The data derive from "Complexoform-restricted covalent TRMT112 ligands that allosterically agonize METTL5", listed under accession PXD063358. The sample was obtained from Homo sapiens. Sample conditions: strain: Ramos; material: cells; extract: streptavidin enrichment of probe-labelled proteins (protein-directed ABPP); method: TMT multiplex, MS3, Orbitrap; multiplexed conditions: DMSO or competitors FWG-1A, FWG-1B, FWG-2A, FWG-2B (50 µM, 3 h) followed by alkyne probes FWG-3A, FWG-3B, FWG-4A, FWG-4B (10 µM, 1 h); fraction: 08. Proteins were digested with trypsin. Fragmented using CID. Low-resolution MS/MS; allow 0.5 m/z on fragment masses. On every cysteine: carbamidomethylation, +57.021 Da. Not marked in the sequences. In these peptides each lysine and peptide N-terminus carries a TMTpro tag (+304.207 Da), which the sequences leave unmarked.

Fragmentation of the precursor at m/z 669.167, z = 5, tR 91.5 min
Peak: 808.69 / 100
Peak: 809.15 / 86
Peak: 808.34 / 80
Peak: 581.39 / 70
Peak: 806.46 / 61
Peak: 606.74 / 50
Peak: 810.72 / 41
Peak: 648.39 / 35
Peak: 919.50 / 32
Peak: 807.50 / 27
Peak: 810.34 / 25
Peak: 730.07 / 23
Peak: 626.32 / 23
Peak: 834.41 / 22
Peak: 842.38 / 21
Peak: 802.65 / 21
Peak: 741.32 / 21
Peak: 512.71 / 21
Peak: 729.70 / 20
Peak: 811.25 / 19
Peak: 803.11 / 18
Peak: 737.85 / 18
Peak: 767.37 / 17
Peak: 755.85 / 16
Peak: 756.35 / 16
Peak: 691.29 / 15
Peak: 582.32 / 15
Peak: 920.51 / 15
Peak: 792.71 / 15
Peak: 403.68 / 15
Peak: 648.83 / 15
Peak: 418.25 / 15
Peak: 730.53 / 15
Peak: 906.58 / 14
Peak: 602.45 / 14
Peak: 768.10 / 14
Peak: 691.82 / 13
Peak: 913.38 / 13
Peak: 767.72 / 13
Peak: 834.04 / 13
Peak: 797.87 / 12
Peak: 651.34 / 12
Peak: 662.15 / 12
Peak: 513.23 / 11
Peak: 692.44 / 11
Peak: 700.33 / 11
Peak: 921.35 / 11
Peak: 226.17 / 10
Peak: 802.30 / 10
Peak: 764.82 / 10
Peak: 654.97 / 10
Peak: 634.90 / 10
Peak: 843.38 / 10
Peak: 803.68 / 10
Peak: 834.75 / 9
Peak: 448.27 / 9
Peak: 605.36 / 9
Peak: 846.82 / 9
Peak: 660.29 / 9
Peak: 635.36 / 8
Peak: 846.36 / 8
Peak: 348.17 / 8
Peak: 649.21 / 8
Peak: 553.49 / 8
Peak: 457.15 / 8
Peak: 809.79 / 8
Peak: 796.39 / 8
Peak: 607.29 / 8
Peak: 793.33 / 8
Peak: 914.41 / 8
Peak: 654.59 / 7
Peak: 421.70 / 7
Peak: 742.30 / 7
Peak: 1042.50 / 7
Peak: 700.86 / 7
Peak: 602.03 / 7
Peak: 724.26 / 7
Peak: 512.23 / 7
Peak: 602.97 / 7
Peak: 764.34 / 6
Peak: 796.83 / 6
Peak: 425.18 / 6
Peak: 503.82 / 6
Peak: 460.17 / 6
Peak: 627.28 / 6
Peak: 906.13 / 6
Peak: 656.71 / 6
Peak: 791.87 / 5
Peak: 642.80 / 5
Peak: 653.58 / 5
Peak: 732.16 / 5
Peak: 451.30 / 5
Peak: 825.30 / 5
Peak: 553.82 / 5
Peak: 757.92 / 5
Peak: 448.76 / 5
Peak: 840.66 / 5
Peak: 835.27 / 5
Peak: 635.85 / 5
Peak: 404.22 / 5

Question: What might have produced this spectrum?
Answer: IYPQIPDHLKEPFLEATDNSHLR
P(correct): 0.99

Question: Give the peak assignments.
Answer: y3 +HLR at 425.18, y4 +S at 512.23, y5 +N at 626.32, y6 +D at 741.32, y7 +T at 842.38, y7^2 at 421.70, y8 +A at 913.38, y9 +E at 1042.50, y12^2 +PFL at 700.33, y13^2 +E at 764.82, y18^3 at 808.69, b1 +I at 418.25, b2 +Y at 581.39, b4 +PQ at 806.46, b5 +I at 919.50, b8^2 +PDH at 634.90, b11^3 +LKE at 648.39, b15^3 at 810.72, b2 13C at 582.32, y5 13C at 627.28, y6 13C at 742.30, b4 13C at 807.50, y7 13C at 843.38, y8 13C at 914.41, b5 13C at 920.51

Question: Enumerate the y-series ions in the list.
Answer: y3, y4, y5, y6, y7, y8, y9, y12, y13 and y18.

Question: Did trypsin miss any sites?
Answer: Total missed: 1 (after K10).